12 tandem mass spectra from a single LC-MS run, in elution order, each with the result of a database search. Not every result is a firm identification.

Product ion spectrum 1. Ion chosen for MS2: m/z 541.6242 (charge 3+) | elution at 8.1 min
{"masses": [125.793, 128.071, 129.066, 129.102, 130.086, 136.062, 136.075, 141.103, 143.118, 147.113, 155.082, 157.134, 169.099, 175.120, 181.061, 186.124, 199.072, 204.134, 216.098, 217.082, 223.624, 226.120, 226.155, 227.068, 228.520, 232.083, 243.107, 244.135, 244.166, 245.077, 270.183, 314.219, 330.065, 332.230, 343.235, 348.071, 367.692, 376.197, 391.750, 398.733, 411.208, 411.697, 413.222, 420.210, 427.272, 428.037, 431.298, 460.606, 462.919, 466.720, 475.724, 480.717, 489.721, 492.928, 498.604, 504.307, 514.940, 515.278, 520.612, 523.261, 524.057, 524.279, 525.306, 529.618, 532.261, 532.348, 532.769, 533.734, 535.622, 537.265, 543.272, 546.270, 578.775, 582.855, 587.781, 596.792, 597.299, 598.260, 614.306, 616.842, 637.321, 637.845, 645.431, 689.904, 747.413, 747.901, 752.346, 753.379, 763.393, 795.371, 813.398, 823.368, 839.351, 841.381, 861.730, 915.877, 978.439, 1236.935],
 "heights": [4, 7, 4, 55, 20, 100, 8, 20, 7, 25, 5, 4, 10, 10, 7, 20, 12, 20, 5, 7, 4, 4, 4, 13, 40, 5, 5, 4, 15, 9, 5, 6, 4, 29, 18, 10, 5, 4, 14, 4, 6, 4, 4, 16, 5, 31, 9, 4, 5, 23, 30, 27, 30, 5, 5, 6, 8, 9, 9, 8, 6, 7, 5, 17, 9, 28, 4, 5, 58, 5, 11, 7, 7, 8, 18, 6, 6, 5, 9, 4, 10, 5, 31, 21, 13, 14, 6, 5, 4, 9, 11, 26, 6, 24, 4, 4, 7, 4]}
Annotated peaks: y1-H2O = 129.10, y1-NH3 = 130.09, y1 = 147.11, a2 = 217.08, int PGA = 226.12, b2-H2O = 227.07, b2 = 245.08, y5-H2O++ = 314.22, y2 = 332.23, y6++ = 391.75, y7++ = 427.27, y3 = 431.30, b9-H2O++ = 480.72, b9++ = 489.72, y9++ = 504.31, y4 = 532.35, precursor-H2O+++ = 535.62, b10-H2O++ = 537.27, b10++ = 546.27, b11-H2O++ = 587.78, b11++ = 596.79, b11++ M+1 = 597.30, b5-H2O = 598.26, b12-H2O++ = 637.32, y5 = 645.43, y12++ = 689.90, y13++ = 747.41, b7-H2O = 752.35, b8-H2O = 823.37, b8 = 841.38, b9 = 978.44
Peptide call: EDSQRPGAHLTVK[Carbamidomethyl]K, probability 75%
Neutral mass: 1621.851 Da

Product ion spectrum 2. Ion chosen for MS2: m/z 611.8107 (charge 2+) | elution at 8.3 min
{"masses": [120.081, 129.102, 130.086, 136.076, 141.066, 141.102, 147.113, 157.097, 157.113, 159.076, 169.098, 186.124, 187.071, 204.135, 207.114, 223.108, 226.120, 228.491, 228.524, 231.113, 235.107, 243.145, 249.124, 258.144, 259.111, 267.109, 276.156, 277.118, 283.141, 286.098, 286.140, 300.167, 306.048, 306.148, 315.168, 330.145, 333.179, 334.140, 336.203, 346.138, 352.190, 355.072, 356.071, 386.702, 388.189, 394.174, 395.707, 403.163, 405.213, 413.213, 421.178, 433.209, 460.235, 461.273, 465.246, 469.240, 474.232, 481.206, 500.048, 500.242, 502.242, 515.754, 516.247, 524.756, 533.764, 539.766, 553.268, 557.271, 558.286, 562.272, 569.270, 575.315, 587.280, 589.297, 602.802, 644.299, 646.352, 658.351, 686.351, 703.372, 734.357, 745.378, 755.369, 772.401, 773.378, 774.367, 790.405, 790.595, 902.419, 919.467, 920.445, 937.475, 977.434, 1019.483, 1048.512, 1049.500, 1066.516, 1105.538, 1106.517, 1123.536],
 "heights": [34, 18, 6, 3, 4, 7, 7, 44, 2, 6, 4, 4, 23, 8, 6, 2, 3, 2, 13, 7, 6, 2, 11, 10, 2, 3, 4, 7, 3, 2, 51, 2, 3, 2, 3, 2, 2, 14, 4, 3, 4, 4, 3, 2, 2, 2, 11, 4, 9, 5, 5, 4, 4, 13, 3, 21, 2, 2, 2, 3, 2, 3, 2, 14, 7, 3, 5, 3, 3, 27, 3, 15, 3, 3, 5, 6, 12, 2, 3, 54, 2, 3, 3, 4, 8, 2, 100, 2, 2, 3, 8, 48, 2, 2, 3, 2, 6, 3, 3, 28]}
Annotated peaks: immonium F = 120.08, a2 = 129.10, y1-NH3 = 130.09, y1 = 147.11, b2 = 157.10, int GE-CO = 159.08, int GE = 187.07, int FS-CO = 207.11, int FS = 235.11, int EF-CO = 249.12, a3 = 258.14, y2 = 276.16, int EF = 277.12, b3 = 286.14, int NK[Carbamidomethyl] = 300.17, y5-NH3++ = 315.17, int GEF = 334.14, y6++ = 352.19, y7-H2O++ = 386.70, y7++ = 395.71, a4 = 405.21, b4 = 433.21, y8-H2O++ = 460.24, y3 = 461.27, y8++ = 469.24, b9++ = 474.23, y9-H2O++ = 524.76, y9++ = 533.76, y10-H2O++ = 553.27, y4-NH3 = 558.29, y10++ = 562.27, y4 = 575.32, precursor-H2O++ = 602.80, y5 = 646.35, y6-NH3 = 686.35, y6 = 703.37, y7-H2O = 772.40, y7-NH3 = 773.38, y7 = 790.41, y8-H2O = 919.47, y8-NH3 = 920.45, y8 = 937.48, y9-H2O = 1048.51, y9 = 1066.52, y10-NH3 = 1106.52, y10 = 1123.54
Peptide call: VGEFSGANK[Carbamidomethyl]EK, probability 70%
Neutral mass: 1221.607 Da

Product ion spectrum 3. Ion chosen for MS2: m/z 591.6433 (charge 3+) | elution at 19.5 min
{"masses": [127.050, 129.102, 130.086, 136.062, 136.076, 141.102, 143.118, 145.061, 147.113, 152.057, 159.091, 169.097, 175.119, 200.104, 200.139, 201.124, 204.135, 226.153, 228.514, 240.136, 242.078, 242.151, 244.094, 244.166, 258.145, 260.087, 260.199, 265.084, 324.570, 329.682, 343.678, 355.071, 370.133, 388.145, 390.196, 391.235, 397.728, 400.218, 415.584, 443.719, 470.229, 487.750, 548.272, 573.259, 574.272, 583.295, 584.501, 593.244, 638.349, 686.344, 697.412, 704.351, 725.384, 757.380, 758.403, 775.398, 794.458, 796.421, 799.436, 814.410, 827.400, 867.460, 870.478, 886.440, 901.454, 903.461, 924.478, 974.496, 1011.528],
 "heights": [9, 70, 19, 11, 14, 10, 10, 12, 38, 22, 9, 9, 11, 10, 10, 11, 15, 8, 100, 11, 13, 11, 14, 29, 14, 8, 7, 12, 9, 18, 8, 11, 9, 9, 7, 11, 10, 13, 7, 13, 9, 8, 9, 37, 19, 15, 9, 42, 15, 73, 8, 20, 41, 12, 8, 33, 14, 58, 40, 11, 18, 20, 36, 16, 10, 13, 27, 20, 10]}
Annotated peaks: y1-H2O = 129.10, y1-NH3 = 130.09, y1 = 147.11, y2-H2O = 258.15, b6++ = 343.68, y3 = 390.20, b7++ = 400.22, y7-NH3++ = 443.72, y8++ = 487.75, b5 = 573.26, b6 = 686.34, y5 = 704.35, y6-H2O = 757.38, y6 = 775.40, b7 = 799.44, b8 = 870.48, y7-NH3 = 886.44, y7 = 903.46, y8 = 974.50
Peptide call: ASREEILAQAK[Carbamidomethyl]ENEK, probability 55% / ASREEILAQAKE[Carbamidomethyl]NEK, probability 20%
Neutral mass: 1771.908 Da

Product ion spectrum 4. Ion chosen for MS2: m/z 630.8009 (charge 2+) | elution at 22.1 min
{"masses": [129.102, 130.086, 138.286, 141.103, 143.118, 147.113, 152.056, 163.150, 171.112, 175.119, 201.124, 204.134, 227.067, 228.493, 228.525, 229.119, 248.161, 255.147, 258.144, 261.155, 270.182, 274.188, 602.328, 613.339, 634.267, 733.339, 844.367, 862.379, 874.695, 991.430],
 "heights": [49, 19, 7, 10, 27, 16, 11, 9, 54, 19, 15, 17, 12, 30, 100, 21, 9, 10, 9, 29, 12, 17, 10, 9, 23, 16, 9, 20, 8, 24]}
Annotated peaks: y1-H2O = 129.10, y1-NH3 = 130.09, a2 = 143.12, y1 = 147.11, b2 = 171.11, y2 = 204.13, b3 = 270.18, y5 = 634.27, y6 = 733.34, y7-H2O = 844.37, y7 = 862.38, y8 = 991.43
Peptide call: VAVEEVDEE[Carbamidomethyl]GK, probability 25% / VAVEEVDE[Carbamidomethyl]EGK, probability 25% / VAVEEVD[Carbamidomethyl]EEGK, probability 25%
Neutral mass: 1259.587 Da

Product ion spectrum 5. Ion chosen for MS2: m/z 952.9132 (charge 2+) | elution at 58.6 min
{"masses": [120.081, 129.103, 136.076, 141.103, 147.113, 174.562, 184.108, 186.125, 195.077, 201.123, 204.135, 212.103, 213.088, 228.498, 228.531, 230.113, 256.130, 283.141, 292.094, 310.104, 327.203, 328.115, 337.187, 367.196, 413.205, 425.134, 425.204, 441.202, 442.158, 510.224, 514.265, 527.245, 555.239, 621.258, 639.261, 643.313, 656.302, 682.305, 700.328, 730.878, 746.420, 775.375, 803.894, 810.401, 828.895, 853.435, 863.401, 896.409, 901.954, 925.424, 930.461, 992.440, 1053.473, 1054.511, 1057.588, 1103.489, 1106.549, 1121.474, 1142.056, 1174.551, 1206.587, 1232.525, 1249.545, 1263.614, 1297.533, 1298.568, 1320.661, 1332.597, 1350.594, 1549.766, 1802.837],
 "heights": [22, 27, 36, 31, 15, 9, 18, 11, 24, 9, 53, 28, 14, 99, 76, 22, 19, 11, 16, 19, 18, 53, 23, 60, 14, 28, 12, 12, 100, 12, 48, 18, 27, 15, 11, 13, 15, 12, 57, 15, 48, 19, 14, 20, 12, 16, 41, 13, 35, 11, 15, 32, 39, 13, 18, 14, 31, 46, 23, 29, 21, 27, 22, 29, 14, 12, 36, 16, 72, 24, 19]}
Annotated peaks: nothing assigned
Peptide call: no peptide assigned
Neutral mass: 1903.812 Da

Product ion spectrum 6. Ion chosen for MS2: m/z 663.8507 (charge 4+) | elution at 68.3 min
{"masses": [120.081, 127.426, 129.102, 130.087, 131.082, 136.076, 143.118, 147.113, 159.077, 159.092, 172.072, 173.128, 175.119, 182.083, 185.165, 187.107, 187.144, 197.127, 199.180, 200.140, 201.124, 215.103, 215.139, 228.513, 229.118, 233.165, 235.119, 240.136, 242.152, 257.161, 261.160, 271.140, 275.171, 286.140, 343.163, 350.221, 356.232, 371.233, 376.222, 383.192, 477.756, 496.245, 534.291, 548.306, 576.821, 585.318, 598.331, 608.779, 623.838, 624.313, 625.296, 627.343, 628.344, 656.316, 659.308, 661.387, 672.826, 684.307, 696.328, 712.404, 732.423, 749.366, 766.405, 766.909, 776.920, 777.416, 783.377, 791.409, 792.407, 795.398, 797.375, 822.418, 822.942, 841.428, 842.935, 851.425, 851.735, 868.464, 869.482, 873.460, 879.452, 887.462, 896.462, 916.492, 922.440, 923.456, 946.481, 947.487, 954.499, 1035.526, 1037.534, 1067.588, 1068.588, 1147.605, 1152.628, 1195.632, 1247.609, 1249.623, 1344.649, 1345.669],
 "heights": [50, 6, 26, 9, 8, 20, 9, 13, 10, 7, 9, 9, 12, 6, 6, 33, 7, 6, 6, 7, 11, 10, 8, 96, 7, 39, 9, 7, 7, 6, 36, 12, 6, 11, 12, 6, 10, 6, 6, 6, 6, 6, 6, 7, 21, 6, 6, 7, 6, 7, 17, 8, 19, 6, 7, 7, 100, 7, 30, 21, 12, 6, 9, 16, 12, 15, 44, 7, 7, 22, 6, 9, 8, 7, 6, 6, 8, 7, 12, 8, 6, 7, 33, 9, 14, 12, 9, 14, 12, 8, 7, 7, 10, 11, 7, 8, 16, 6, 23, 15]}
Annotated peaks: immonium F = 120.08, y1-H2O = 129.10, y1-NH3 = 130.09, y1 = 147.11, a2 = 185.17, y2-H2O = 257.16, y2 = 275.17, int VEG = 286.14, b3 = 350.22, y3 = 376.22, b7-H2O++ = 383.19, y5 = 548.31, y11-H2O++ = 576.82, y6 = 661.39, y7 = 732.42, b7 = 783.38, b14++ = 792.41, b15++ = 842.94, a8 = 868.46, y8 = 869.48, b8-NH3 = 879.45, b8 = 896.46, y19++ = 1037.53, y11-H2O = 1152.63
Peptide call: VIHDNFGIVEGLM[Carbamidomethyl]TTVHAITATQK, probability 45% / VIHDNFGIVE[Carbamidomethyl]GLMTTVHAITATQK, probability 25%
Neutral mass: 2651.374 Da

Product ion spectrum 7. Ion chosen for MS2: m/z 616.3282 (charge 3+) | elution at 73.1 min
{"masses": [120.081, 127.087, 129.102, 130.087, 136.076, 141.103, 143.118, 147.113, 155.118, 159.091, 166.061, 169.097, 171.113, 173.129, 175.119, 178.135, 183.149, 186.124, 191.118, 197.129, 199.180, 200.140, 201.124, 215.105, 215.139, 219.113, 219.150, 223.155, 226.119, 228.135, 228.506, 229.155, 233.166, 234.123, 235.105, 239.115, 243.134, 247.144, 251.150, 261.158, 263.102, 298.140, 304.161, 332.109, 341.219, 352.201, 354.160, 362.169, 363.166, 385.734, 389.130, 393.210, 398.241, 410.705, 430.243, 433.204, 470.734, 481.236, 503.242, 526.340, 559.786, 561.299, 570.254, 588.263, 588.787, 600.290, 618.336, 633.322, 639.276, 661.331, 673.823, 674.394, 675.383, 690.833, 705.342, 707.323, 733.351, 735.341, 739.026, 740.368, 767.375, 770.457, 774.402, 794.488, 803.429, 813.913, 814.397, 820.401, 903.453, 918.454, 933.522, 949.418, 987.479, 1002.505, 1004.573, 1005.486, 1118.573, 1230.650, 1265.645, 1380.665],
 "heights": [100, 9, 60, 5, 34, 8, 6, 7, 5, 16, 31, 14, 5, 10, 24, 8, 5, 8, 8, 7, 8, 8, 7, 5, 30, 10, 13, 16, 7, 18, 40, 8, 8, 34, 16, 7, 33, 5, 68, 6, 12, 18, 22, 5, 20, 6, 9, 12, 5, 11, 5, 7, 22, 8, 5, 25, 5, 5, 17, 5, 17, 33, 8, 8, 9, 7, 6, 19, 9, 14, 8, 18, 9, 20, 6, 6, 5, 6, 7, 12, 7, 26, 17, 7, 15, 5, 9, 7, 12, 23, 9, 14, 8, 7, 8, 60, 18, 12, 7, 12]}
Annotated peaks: immonium F = 120.08, y1-H2O = 129.10, y1-NH3 = 130.09, immonium Y = 136.08, y1 = 147.11, y3++ = 171.11, a2 = 215.14, b2 = 243.13, int PAE = 298.14, y3 = 341.22, y6++ = 385.73, int PFK[Carbamidomethyl] = 430.24, y4 = 526.34, y6 = 770.46, y7 = 933.52, y10 = 1230.65
Peptide call: IEINFPAEYPFK[Carbamidomethyl]PPK, probability 75%
Neutral mass: 1845.963 Da

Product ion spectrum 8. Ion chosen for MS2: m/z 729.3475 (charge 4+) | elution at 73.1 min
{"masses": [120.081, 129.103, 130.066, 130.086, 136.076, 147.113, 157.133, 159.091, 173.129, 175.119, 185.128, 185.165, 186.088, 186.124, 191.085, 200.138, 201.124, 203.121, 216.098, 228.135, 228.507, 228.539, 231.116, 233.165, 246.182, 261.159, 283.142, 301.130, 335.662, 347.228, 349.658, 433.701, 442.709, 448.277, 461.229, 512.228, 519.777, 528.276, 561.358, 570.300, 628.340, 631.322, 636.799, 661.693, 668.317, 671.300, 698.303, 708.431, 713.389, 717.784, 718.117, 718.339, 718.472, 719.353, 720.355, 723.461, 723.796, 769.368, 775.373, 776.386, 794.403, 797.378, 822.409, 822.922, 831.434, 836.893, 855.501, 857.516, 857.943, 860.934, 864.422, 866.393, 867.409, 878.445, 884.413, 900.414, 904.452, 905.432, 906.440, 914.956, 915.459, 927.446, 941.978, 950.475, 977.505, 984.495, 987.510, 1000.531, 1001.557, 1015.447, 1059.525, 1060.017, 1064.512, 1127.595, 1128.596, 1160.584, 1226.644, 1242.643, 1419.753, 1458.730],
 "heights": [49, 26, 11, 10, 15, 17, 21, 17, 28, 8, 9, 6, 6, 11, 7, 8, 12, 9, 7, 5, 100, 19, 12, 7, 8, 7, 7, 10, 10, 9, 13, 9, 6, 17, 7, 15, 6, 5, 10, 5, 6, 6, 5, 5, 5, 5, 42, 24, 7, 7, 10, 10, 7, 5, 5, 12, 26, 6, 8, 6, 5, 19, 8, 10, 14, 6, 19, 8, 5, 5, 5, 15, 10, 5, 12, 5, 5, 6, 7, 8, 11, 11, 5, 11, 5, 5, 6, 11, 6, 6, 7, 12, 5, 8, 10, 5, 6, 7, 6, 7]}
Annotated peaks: immonium F = 120.08, y1-H2O = 129.10, y1-NH3 = 130.09, immonium Y = 136.08, y1 = 147.11, immonium W = 159.09, y2 = 246.18, b2 = 301.13, y3 = 347.23, b6++ = 349.66, b8-H2O++ = 433.70, b8++ = 442.71, y4 = 448.28, b5 = 512.23, y5 = 561.36, b6 = 698.30, y6 = 708.43, b7 = 797.38, y15++ = 822.41, b16++ = 836.89, y7 = 855.50, y16++ = 857.94, b8-H2O = 866.39, b8 = 884.41, y17-NH3++ = 906.44, y17++ = 914.96, y17++ M+1 = 915.46, y18-NH3++ = 941.98, y18++ = 950.48, b9 = 1015.45, y20++ = 1059.53, y10 = 1127.60, y10 M+1 = 1128.60, y11 = 1242.64, y13 = 1458.73
Peptide call: HYGPGWVSMANAGKDTN[Deamidated]GSQFFITTVK, probability 80% / HYGPGWVSMANAGKDTNGSQ[Deamidated]FFITTVK, probability 15%
Protein match: Peptidyl-prolyl cis-trans isomerase B (PPIB, P23284)
Neutral mass: 2913.361 Da

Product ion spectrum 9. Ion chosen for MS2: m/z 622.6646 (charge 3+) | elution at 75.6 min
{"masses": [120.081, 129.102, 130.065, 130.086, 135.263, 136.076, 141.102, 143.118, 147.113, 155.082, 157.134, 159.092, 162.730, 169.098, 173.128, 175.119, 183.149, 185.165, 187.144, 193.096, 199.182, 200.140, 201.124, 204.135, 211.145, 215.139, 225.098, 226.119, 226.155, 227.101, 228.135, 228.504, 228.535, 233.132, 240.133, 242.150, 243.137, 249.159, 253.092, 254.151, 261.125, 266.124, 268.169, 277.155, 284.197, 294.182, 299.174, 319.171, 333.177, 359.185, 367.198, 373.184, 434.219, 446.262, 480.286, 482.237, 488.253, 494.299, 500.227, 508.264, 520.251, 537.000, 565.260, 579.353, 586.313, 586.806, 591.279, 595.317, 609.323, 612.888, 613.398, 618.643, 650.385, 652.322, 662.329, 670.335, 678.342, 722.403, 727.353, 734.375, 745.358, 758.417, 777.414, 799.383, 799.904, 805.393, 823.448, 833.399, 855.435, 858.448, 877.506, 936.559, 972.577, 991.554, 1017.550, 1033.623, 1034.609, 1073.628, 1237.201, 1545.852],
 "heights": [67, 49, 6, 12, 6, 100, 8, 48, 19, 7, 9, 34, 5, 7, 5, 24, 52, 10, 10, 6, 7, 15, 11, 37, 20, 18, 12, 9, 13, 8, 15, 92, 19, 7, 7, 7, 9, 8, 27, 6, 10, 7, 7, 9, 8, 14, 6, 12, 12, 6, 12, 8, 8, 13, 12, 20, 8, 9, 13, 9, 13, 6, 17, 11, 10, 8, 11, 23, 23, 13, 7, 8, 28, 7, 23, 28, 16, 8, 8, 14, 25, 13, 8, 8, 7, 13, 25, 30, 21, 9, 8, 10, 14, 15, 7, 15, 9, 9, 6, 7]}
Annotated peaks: immonium F = 120.08, y1-H2O = 129.10, y1-NH3 = 130.09, immonium Y = 136.08, y1 = 147.11, b2 = 225.10, y2 = 333.18, y3 = 446.26, b4 = 500.23, y4 = 609.32, b6-H2O = 652.32, b6 = 670.34, y5 = 722.40, b13-H2O++ = 758.42, y6 = 823.45, b7 = 833.40
Peptide call: HSQFIGYPITLYLE[Carbamidomethyl]K, probability 35% / HSQFLGYPITLYLE[Carbamidomethyl]K, probability 35%
Neutral mass: 1864.972 Da

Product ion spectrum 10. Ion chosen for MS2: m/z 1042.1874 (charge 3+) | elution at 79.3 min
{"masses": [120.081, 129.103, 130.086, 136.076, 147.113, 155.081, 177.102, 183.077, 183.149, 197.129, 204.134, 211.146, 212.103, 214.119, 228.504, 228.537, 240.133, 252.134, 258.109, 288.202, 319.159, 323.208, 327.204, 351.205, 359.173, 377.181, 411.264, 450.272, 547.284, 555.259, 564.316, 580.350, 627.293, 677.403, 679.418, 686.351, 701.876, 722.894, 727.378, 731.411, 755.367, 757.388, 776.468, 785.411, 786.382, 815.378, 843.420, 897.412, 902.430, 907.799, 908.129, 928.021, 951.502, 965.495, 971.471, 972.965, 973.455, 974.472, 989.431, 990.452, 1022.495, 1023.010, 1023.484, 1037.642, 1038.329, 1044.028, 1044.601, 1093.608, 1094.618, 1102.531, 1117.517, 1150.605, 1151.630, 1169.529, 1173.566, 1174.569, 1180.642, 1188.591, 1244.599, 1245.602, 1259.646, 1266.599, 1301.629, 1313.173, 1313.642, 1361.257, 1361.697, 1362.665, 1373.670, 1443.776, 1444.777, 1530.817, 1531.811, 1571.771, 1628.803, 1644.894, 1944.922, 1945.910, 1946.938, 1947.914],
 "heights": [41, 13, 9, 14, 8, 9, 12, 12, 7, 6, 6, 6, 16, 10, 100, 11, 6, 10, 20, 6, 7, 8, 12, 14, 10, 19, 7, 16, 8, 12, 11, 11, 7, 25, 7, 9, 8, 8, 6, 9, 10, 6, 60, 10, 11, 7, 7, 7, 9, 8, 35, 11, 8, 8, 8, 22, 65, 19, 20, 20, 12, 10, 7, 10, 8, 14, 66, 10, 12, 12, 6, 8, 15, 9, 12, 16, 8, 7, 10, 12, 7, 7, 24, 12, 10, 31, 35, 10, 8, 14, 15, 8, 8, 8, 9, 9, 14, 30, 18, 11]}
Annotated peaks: immonium F = 120.08, y1-H2O = 129.10, y1-NH3 = 130.09, immonium Y = 136.08, y1 = 147.11, b2-H2O = 183.08, b3 = 258.11, y2 = 319.16, a8 = 727.38, b8 = 755.37, y6 = 815.38, y19++ = 972.97, y8 = 989.43, y20++ = 1022.50, y9 = 1102.53, y10 = 1173.57, y10 M+1 = 1174.57, b12 = 1180.64, y11 = 1244.60, y11 M+1 = 1245.60, y12 = 1301.63, y19 = 1944.92, y19 M+1 = 1945.91
Peptide call: EAGFPPGVVNIVPGYGPTAGAAISSHMDID[Carbamidomethyl]K, probability 30% / EAGFPPGVVNIVPGYGPTAGAAISSHMD[Carbamidomethyl]IDK, probability 5%
Neutral mass: 3123.540 Da

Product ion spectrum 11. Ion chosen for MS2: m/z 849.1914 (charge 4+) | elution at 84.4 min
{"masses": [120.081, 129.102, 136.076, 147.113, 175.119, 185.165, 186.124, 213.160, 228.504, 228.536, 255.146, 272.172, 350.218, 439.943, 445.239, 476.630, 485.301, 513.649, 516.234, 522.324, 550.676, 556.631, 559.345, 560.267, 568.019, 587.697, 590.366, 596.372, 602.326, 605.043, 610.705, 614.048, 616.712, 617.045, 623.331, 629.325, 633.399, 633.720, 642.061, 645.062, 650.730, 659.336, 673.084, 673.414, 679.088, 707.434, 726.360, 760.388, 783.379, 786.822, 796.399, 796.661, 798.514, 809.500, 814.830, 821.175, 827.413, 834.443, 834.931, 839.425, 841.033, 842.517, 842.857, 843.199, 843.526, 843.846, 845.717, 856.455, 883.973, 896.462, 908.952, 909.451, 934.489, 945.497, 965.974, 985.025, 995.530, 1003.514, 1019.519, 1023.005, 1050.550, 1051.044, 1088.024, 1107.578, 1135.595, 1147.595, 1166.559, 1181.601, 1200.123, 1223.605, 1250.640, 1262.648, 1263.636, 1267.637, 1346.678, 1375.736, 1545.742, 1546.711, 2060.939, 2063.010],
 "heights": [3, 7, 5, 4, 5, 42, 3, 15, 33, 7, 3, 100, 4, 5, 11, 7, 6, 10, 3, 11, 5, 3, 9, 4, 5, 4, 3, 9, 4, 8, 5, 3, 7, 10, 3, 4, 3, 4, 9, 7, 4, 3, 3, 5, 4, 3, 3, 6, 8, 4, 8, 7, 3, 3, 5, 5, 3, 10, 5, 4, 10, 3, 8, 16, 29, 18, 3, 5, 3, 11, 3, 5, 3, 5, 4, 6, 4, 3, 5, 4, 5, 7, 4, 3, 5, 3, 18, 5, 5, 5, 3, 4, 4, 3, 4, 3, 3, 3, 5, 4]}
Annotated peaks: immonium F = 120.08, y1-H2O = 129.10, y1 = 147.11, a2 = 185.17, y2-H2O = 186.12, b2 = 213.16, b3 = 350.22, y5 = 445.24, y16+++ = 556.63, y6 = 560.27, y12++ = 623.33, y7 = 659.34, b6 = 726.36, y8 = 760.39, b7 = 783.38, y16++ = 834.44, y17++ = 883.97, b8 = 896.46, y18++ = 934.49, y9 = 945.50, y19++ = 985.03, b9 = 995.53, y20++ = 1050.55, y20++ M+1 = 1051.04, y22++ = 1135.60, b11 = 1181.60, y23++ = 1200.12, y13 = 1346.68
Peptide call: VIHDNFGIVEGLMTTVHAITATQK[Carbamidomethyl]TVDGPSGK, probability 75%
Neutral mass: 3392.736 Da

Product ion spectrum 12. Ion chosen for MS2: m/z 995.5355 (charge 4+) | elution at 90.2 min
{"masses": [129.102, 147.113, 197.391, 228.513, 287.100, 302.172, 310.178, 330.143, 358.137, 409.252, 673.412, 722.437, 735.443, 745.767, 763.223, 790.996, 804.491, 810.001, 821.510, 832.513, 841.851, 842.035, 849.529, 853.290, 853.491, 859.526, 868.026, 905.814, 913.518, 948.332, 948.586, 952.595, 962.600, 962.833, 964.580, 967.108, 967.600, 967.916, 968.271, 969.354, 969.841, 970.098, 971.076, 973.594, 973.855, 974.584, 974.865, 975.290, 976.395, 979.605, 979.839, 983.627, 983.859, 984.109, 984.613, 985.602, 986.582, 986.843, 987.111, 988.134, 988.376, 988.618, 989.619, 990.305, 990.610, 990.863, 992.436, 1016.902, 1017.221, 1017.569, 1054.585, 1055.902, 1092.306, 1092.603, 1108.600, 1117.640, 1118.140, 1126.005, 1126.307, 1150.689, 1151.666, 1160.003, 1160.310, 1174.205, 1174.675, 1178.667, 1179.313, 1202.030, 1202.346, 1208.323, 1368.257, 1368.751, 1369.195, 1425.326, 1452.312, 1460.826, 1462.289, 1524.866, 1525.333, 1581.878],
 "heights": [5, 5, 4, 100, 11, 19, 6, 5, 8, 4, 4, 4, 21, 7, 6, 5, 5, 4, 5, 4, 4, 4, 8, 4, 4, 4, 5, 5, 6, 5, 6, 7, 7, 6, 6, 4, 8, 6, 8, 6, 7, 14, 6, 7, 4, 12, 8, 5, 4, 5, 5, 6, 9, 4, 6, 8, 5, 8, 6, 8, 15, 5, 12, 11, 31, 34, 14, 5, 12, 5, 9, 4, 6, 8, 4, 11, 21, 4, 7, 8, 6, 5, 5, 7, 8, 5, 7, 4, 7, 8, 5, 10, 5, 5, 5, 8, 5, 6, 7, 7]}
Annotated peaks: y1-H2O = 129.10, y1 = 147.11, b3 = 287.10, y2 = 310.18, a4 = 330.14, b4 = 358.14, y3 = 409.25, y19+++ = 745.77, y26+++ = 1017.22, y28+++ = 1092.60, y19++ = 1118.14, y29+++ = 1126.31, y20++ = 1174.68, y23++ = 1368.75, y25-NH3++ = 1452.31, y25++ = 1460.83, y26++ = 1525.33, y27++ = 1581.88
Peptide call: DGNASGTTLLEALDC[Carbamidomethyl]ILPPTRPTDKPLRLPLQ[Deamidated]DVYK, probability 25%
Neutral mass: 3978.113 Da

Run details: Sample: Homo sapiens. The sample: strain: A549; material: cells. Protein digestion was performed with trypsin. Acquisition details: instrument Orbitrap Exploris 480, fragmentation HCD.